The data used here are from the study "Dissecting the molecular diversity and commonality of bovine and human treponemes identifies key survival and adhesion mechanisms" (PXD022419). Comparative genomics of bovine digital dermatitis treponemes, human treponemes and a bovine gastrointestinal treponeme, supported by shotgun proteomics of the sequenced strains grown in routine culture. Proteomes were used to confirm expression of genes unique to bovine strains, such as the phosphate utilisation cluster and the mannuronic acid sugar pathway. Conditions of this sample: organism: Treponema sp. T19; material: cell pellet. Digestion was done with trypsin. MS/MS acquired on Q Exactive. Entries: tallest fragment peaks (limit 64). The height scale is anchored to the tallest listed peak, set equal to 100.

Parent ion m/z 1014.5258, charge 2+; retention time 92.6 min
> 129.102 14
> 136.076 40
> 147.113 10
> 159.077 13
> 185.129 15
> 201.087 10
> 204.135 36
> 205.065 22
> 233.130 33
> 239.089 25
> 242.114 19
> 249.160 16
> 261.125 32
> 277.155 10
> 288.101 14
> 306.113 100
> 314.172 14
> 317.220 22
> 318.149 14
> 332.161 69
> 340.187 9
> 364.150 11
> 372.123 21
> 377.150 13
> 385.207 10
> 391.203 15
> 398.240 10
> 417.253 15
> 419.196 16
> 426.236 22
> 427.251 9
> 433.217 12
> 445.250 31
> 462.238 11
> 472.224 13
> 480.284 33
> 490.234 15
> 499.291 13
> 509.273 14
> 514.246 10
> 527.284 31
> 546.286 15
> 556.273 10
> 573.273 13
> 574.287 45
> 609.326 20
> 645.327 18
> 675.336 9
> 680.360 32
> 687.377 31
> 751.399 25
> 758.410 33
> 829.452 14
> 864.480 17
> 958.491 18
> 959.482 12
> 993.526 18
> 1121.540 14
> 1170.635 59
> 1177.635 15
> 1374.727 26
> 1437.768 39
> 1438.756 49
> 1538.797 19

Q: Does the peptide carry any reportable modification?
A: Reportable modification: yes; oxidation on M3.

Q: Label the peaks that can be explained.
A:
y1-H2O	129.102
immonium Y	136.076
y1	147.113
b2	159.077
y2	204.135
b3-CH4SO	242.114
b3-H2O	288.101
b3	306.113
internal-AIE	314.172
y3	317.220
internal-GM[+15.9949]L	318.149
internal-PYA	332.161
internal-AEY	364.150
internal-ELAA	385.207
a4	391.203
b4	419.196
b5-CH4SO	426.236
a5	462.238
b5-H2O	472.224
y4	480.284
b5	490.234
b6-CH4SO	527.284
b6-H2O	573.273
internal-PYAIE	574.287
y5	609.326
y6	680.360
internal-PYAIEL	687.377
y7	751.399
y8	864.480
y9	993.526
y13	1437.768

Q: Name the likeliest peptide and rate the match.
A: TGM[+15.9949]LATPYAIELAAEYLGK, confident, 99%

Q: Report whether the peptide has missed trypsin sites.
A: Missed sites: 0.

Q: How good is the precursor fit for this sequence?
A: Calculated m/z 1014.5215 implies an error of +4.2 ppm.

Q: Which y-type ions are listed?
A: y1, y2, y3, y4, y5, y6, y7, y8, y9 and y13.

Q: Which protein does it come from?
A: pyridoxal kinase (HMPREF9195_00543, A0AA87THB8, Treponema medium), residues 78 to 96.